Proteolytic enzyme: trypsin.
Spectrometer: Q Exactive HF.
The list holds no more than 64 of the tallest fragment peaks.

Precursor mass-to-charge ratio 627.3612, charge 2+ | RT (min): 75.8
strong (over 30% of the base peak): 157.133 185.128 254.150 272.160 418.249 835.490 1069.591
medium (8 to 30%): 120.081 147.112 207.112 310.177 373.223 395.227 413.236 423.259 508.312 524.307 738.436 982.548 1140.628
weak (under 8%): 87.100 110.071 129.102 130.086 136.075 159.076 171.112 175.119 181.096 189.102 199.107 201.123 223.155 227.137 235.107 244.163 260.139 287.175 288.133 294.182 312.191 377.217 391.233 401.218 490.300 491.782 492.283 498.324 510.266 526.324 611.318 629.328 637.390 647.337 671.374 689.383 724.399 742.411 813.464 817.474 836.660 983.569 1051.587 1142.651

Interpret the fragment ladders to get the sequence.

Given a precursor m/z of 627.3612 and a charge of 2+, the neutral mass equals 1252.708 Da.

y ions in order from the C-terminus, measured from water plus a proton (19.018):
y1 147.112: +128.094 = K
y2 310.177: +163.065 = Y
y3 423.259: +113.082 = L/I
y4 524.307: +101.048 = T
y5 637.390: +113.083 = L/I
y6 738.436: +101.046 = T
y7 835.490: +97.054 = P
y9 1069.591: +234.101 = a gap consistent with A + Y, or F + S, or H + P
y10 1140.628: +71.037 = A
Remainder from the last y ion to MH+: 113.09 = L/I

b ladder from the N-terminus, baseline proton = 1.007:
b2 185.128: +184.121 = a gap consistent with A + L/I
b3 272.160: +87.032 = S

Across the two ladders, b 272.160 to the complement of y 835.490: 147.07 = F

This spectrum was matched to IASFPTITLYK, which has a computed mass of 1252.707 Da. The mass differences alone cannot distinguish L from I.

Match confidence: 99%
Peak identities:
* 120.081 = imm(F)
* 129.102 = y1-H2O
* 130.086 = y1-NH3
* 136.075 = imm(Y)
* 147.112 = y1
* 157.133 = a2
* 159.076 = int(AS)
* 171.112 = int(PT-CO)
* 181.096 = int(PT-H2O)
* 185.128 = b2
* 199.107 = int(PT)
* 207.112 = int(SF-CO)
* 235.107 = int(SF)
* 244.163 = a3
* 254.150 = b3-H2O
* 272.160 = b3
* 294.182 = int(PTI-H2O)
* 310.177 = y2
* 312.191 = int(PTI)
* 401.218 = b4-H2O
* 413.236 = int(PTIT)
* 418.249 = y7(2+)
* 423.259 = y3
* 491.782 = y8(2+)
* 524.307 = y4
* 526.324 = int(PTITL)
* 637.390 = y5
* 689.383 = int(PTITLY)
* 738.436 = y6
* 817.474 = y7-H2O
* 835.490 = y7
* 1051.587 = y9-H2O
* 1069.591 = y9
* 1140.628 = y10